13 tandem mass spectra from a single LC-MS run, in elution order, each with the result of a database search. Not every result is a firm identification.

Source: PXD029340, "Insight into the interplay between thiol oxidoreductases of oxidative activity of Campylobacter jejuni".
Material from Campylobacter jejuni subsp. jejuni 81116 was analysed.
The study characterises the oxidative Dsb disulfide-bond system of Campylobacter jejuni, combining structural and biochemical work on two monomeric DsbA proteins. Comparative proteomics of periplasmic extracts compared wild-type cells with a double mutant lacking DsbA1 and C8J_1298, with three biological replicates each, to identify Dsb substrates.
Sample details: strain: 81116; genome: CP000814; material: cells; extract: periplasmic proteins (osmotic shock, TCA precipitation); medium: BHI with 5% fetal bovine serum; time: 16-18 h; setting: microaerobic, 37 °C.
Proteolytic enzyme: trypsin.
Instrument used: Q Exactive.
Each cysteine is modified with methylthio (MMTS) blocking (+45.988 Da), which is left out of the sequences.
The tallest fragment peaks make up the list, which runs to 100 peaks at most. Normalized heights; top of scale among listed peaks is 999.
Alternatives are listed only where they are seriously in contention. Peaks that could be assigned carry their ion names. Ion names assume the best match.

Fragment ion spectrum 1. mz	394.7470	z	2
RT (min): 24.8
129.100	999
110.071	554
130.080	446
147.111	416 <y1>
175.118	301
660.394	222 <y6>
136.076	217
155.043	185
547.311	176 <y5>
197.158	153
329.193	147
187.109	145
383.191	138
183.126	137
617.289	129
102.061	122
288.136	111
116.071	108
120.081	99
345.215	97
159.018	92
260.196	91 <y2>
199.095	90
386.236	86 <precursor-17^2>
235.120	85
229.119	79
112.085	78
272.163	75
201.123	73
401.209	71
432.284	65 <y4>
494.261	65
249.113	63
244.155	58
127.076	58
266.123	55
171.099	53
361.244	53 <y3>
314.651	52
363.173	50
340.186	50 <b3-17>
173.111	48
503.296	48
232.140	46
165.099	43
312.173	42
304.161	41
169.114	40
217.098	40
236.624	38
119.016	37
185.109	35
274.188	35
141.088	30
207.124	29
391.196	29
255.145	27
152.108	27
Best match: KLDATIK
Probability: 45%
Other contenders: KIDATIK (45%)
The sequence fits with Ile and with Leu.
Measured neutral mass: 787.479 Da

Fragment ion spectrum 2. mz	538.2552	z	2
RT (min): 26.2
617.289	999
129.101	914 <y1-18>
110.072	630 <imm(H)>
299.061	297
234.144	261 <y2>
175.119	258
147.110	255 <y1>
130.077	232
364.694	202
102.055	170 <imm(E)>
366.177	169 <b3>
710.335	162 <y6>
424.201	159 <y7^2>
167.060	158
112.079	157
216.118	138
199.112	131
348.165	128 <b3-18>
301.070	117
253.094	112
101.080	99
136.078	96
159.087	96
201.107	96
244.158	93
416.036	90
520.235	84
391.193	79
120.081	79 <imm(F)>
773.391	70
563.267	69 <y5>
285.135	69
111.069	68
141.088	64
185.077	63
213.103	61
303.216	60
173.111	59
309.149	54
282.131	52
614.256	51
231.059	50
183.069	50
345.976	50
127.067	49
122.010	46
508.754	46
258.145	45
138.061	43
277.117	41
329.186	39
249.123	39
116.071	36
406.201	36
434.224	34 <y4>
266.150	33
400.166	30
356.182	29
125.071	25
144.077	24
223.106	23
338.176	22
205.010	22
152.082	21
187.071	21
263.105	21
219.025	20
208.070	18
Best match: LDHFEAESK
Probability: 90%
Other contenders: n/a
Theoretical neutral mass: 1074.4982 Da; Source protein: Large ribosomal subunit protein bL21 (rplU, A8FJP9); Measured neutral mass: 1074.496 Da

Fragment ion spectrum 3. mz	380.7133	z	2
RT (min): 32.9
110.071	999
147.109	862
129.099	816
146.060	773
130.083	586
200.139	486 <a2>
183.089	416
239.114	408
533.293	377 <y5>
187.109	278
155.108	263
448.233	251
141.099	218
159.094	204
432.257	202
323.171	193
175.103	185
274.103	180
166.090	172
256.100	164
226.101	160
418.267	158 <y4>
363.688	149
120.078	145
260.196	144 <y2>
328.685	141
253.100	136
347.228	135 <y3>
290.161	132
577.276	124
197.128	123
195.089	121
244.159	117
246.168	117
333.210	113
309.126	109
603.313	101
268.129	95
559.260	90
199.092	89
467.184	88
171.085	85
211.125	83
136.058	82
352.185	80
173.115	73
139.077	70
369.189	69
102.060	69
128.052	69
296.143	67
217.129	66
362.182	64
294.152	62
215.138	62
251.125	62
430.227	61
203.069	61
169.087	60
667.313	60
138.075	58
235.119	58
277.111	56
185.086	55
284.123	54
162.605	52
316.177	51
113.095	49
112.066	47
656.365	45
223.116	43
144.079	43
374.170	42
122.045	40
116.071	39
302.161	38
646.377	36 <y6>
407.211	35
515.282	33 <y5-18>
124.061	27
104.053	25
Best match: NIDASLK
Probability: 90%
Other contenders: n/a
Theoretical neutral mass: 759.4127 Da; Measured neutral mass: 759.412 Da

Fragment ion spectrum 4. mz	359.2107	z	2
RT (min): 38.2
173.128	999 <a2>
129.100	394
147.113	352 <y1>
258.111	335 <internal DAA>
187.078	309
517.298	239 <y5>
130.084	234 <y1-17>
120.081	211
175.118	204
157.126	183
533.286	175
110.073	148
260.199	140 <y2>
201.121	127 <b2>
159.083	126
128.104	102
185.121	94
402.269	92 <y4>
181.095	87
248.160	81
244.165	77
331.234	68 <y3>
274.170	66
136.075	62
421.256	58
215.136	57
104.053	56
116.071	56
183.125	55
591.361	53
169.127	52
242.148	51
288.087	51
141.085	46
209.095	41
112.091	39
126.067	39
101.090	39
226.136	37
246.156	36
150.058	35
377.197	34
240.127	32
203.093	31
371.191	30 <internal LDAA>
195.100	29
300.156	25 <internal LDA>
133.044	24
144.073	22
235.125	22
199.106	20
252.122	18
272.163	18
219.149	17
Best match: SLDAALK
Probability: 80%
Other contenders: n/a
Measured neutral mass: 716.407 Da

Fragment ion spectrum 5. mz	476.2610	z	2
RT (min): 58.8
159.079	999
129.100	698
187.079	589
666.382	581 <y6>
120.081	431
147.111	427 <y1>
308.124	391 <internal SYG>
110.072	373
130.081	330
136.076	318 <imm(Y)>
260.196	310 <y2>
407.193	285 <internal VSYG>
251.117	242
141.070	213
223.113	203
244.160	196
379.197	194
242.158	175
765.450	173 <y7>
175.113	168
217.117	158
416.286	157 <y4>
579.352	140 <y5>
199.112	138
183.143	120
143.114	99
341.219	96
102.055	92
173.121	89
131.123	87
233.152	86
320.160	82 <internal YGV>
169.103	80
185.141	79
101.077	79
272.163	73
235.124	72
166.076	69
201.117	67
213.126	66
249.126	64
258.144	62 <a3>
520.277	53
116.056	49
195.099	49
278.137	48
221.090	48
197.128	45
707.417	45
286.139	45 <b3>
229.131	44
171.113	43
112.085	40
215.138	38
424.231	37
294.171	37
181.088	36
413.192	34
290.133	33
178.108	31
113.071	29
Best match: DAVSYGVIK
Probability: 90%
Other contenders: n/a
Theoretical neutral mass: 950.5073 Da; Measured neutral mass: 950.507 Da

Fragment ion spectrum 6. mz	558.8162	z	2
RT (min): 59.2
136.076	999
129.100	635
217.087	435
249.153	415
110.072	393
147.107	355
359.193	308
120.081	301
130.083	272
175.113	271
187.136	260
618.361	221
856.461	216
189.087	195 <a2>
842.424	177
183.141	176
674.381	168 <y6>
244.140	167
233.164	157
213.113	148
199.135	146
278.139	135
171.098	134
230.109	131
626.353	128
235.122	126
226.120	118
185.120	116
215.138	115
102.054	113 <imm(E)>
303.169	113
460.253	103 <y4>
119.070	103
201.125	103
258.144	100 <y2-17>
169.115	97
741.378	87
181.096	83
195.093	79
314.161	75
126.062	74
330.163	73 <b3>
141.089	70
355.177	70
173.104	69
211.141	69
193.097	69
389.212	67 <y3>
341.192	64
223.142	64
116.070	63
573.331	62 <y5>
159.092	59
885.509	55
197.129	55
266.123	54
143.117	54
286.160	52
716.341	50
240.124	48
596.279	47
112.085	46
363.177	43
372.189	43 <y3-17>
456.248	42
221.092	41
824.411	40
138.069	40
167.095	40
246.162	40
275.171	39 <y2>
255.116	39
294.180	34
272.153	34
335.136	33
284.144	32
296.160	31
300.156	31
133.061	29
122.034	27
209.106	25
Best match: SEIITIANQK
Probability: 85%
Other contenders: n/a
Theoretical neutral mass: 1115.6186 Da; Measured neutral mass: 1115.618 Da

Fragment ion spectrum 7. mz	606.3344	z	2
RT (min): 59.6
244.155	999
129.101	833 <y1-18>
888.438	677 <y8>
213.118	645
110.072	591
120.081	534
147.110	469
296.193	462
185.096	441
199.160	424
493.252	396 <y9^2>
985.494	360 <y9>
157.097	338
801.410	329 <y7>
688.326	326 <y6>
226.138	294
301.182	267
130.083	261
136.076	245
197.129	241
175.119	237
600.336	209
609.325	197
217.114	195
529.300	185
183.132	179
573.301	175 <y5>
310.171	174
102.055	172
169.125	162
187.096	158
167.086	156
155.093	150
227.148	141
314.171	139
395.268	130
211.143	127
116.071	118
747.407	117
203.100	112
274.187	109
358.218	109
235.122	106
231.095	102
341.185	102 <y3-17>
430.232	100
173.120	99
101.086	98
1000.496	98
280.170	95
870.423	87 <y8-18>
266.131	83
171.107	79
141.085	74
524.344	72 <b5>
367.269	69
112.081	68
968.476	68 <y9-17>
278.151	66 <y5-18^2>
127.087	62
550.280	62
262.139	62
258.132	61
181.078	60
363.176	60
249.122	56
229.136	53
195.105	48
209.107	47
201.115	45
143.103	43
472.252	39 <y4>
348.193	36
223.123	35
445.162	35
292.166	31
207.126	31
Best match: ILPSIDTNNPK
Probability: 98%
Other contenders: n/a
Theoretical neutral mass: 1210.6558 Da; Measured neutral mass: 1210.654 Da

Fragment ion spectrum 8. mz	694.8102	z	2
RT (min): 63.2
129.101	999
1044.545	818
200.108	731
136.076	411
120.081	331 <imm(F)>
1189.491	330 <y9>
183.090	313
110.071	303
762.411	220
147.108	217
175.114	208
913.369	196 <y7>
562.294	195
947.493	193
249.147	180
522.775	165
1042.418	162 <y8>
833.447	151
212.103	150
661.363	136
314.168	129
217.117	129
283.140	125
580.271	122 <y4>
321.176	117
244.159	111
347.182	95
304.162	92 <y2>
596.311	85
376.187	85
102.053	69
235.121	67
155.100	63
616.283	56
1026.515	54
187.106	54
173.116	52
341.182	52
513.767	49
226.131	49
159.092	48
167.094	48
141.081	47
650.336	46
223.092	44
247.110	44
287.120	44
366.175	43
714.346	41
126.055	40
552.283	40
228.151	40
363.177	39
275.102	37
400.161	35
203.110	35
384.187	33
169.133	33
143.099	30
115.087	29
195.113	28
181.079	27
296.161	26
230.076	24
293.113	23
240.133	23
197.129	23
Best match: AKFESMDFEER
Probability: 75%
Other contenders: n/a
Measured neutral mass: 1387.606 Da

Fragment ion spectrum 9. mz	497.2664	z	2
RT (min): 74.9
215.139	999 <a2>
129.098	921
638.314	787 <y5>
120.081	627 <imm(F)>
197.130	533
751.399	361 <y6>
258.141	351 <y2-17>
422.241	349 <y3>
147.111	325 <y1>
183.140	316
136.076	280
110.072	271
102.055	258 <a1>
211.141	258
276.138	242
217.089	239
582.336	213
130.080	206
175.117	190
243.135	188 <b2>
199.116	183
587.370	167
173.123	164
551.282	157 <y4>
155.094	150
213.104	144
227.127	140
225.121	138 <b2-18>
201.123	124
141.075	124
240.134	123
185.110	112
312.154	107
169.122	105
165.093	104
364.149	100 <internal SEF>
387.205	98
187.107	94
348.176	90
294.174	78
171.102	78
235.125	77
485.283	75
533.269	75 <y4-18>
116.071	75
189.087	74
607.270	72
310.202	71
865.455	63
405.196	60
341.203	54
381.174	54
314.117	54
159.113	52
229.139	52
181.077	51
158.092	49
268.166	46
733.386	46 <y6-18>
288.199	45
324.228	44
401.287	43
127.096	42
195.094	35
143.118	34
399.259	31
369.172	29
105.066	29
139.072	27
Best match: ELLSEFQK
Probability: 85%
Other contenders: n/a
Theoretical neutral mass: 992.5179 Da; Source protein: Succinate--CoA ligase [ADP-forming] subunit alpha (sucD, A0A5T1CZ84); Measured neutral mass: 992.518 Da

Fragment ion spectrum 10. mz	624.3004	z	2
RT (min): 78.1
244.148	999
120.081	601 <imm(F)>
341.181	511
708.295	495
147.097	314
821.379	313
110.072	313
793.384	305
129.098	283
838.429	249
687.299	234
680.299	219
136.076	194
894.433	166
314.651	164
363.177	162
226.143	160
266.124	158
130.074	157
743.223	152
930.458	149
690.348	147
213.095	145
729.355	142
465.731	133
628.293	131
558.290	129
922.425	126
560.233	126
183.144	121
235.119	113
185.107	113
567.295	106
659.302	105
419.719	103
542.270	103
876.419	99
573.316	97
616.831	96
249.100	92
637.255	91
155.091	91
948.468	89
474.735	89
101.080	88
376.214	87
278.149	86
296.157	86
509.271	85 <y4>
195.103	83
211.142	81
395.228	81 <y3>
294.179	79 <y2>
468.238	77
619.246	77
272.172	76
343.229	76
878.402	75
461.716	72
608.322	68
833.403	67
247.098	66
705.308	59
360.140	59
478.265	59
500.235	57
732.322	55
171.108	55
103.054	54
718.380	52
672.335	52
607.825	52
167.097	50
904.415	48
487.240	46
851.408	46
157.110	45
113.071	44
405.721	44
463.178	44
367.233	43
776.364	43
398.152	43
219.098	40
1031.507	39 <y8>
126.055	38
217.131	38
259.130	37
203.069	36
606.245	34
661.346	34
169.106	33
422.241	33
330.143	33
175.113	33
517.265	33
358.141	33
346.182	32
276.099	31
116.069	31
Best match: ESDIFFNTFK
Probability: 30%
Other contenders: n/a
Measured neutral mass: 1246.586 Da

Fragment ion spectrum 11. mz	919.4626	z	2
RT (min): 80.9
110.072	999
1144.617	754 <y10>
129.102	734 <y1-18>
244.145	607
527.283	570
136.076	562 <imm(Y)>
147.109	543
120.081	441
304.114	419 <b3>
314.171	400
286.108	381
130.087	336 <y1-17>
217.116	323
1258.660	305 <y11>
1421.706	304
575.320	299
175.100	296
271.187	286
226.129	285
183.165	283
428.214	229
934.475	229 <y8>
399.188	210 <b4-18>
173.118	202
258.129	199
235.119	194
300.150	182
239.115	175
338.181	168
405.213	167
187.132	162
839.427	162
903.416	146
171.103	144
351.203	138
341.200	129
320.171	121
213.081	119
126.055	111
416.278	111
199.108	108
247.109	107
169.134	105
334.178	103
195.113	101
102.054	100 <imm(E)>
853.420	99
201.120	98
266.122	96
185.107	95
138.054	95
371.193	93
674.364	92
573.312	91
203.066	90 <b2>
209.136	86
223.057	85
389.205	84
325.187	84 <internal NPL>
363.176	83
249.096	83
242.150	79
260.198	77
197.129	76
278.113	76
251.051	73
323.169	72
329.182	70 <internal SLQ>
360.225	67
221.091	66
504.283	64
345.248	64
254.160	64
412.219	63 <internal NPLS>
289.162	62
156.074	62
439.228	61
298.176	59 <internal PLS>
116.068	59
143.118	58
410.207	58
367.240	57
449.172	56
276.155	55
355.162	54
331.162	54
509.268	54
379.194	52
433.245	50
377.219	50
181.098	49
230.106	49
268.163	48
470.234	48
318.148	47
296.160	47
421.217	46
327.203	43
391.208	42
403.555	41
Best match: SDTIYNPLSLQSEDKK
Probability: 80%
Other contenders: n/a
Measured neutral mass: 1836.911 Da

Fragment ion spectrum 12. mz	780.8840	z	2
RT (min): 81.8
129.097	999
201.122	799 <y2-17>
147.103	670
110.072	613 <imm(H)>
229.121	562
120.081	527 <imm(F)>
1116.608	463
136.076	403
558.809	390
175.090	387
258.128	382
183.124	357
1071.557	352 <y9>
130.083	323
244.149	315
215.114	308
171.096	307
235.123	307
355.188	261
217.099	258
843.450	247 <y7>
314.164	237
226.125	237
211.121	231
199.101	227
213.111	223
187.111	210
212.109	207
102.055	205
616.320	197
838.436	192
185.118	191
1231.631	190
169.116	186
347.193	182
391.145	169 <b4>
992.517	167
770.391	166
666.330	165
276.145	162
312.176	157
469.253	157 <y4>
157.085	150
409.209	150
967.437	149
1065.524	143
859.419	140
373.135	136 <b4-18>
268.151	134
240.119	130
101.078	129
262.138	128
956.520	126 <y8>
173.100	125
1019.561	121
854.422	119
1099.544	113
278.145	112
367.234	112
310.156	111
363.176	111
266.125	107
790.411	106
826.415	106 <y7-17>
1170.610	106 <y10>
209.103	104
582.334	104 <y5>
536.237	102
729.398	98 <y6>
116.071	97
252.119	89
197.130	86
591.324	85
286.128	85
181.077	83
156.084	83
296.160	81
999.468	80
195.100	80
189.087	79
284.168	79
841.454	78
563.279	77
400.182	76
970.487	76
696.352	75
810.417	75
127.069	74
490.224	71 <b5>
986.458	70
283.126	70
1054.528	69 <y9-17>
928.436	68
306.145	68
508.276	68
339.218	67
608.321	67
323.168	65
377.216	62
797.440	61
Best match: SSTDVDINFLNHAK
Probability: 95%
Other contenders: n/a
Theoretical neutral mass: 1559.7580 Da; Measured neutral mass: 1559.753 Da

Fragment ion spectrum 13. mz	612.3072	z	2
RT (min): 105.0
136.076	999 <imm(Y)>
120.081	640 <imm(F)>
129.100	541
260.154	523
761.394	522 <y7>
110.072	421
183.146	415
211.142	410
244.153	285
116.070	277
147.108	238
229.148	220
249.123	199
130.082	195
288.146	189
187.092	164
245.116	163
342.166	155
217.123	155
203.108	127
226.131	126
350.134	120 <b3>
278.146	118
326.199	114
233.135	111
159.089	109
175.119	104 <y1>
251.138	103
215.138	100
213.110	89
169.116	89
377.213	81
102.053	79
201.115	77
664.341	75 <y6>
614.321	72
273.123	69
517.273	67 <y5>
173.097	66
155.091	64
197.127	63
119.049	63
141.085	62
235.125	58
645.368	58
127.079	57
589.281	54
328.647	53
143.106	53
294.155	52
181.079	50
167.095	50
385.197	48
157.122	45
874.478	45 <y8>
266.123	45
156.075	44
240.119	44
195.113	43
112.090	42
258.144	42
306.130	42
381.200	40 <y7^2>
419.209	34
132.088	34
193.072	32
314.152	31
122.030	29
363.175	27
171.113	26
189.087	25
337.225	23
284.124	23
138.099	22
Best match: DAYLPFGVGER
Probability: 55%
Other contenders: n/a
Measured neutral mass: 1222.600 Da